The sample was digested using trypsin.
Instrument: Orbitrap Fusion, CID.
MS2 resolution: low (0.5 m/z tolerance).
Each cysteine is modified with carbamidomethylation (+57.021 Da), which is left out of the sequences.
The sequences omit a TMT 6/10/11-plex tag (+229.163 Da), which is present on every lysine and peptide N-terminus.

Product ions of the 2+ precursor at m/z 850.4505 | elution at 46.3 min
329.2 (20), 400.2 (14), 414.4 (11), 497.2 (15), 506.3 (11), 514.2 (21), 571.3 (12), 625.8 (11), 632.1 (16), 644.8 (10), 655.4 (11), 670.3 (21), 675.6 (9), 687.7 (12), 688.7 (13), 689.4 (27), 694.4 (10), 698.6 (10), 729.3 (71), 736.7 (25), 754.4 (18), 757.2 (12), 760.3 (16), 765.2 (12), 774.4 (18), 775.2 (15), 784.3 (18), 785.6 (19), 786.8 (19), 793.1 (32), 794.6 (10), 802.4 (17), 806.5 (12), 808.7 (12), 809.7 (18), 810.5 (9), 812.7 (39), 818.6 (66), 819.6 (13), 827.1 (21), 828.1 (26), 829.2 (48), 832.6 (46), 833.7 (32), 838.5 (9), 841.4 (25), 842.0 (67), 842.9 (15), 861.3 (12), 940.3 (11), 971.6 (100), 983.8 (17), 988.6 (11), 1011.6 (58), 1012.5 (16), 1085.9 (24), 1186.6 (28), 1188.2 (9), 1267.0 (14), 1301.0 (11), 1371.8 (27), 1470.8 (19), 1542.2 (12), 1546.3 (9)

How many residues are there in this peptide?
It contains 14 residues.

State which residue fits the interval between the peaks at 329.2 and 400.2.
A residue mass of 71.0, that of alanine (A), matches the observed gap of 71.0.

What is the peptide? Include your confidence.
VANTNPNAPTTSQR (99%)

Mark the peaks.
b1 329.2
b2 400.2
b3-NH3 497.2
b3 514.2
y6 689.4
b5 729.3
y7 760.3
p-H2O²⁺ 841.4
b7 940.3
y9 971.6
b8 1011.6
b8 iso1 1012.5
y11 1186.6
y13 1371.8

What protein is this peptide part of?
peptidylprolyl isomerase (PAPYR_5019, A0ABQ8UNS6), residues 47 to 60.

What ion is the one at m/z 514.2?
The peak at m/z 514.2 is assigned to b3, which represents the first 3 residues (VAN), charge 1+.

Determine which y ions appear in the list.
y6, y7, y9, y11 and y13.